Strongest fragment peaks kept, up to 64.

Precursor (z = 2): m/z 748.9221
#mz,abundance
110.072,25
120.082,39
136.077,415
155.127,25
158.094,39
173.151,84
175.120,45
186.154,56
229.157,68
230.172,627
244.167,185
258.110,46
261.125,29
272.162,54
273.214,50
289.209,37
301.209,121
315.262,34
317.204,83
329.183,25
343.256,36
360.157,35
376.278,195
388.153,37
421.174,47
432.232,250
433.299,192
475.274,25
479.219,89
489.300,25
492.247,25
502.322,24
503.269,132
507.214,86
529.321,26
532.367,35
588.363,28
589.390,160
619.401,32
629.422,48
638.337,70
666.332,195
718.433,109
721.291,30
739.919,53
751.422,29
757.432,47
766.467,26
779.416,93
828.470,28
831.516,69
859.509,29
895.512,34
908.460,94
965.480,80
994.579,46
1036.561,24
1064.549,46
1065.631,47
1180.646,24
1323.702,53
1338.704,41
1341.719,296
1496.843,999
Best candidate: (+229.16)-SDAYIEGVGK(+229.16)
How sure: confident
Chemical formula: C61[13C]8H111N13[15N]2O21; Monoisotopic mass: 1495.8288 Da; Precursor mass error: +0.6 ppm; Matched intensity: 66%; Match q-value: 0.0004; Stretches of unproven order: none
Fragment matches:
y1	376.278
y2	433.299
y3	532.367
y4	589.390
y5	718.433
y6	831.516
y7	994.579
y9	1180.646
b1	317.204
b2	432.232
b3	503.269
b4	666.332
b5	779.416
b6	908.460
b7	965.480
b8	1064.549
a1	289.209
a3	475.274
a4	638.337
a5	751.422
a8	1036.561
parent-H2O++	739.919
parent	1496.843
immonium Y	136.077
tag ion	230.172

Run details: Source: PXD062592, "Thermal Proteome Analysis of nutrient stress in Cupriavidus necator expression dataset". The analysed material came from Cupriavidus necator H16. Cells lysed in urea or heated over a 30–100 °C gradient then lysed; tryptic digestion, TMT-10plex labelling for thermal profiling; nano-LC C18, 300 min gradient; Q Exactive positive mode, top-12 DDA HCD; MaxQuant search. Experimental condition: strain: H16; material: cells. Proteolytic enzyme: trypsin. Tandem mass spectra were obtained on Q Exactive. Peaks come from MaxQuant's processed lists, in which most multiply charged fragments are given as 1+.